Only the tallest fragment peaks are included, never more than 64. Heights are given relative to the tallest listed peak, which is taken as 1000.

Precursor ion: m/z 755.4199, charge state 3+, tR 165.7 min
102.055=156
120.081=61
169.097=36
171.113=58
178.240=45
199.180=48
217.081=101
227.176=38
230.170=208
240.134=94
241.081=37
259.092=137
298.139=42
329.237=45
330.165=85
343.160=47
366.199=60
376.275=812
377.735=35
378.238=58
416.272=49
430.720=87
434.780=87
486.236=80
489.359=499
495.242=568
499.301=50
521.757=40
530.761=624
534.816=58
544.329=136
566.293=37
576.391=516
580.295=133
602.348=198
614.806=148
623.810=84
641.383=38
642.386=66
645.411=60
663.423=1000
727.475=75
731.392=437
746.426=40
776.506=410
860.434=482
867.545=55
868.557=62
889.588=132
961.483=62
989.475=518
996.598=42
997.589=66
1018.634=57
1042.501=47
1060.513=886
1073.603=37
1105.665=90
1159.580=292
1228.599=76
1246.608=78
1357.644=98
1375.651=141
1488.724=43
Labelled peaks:
  376.28 y1
  489.36 y2
  576.39 y3
  663.42 y4
  776.51 y5
  889.59 y6
  1018.63 y7
  1105.67 y8
  329.24 b1
  416.27 b2
  602.35 b3
  731.39 b4
  860.43 b5
  989.48 b6
  1060.51 b7
  1159.58 b8
  1246.61 b9
  1375.65 b10
  645.41 y4-H2O
  544.33 y8-H2O++
  1042.50 b7-H2O
  1228.60 b9-H2O
  1357.64 b10-H2O
  961.48 a6
  171.11 int. AV
  199.18 int. LL-CO
  217.08 int. SE
  227.18 int. LL
  241.08 int. EE-H2O
  259.09 int. EE
  330.17 int. SEL
  102.06 immonium E
  230.17 whole tag
Likeliest peptide: [TMT6plex]-VSWEEEAVSELLSSLK[TMT6plex]
Estimated confidence: confident, 99%
Mods: a TMT 6/10/11-plex tag on the N-terminus and a TMT 6/10/11-plex tag on K16
Elemental formula: C96[13C]8H168N20[15N]2O33
Calculated mass: 2263.2353 Da
Error: +1.1 ppm
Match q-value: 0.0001
Organism: Felis catus
Order not fixed by the main ion series: none

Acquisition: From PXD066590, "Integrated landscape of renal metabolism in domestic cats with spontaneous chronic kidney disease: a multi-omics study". Biological source: Felis catus. Sample conditions: material: kidney medulla. Protease: trypsin. The spectra were recorded on Orbitrap Fusion Lumos.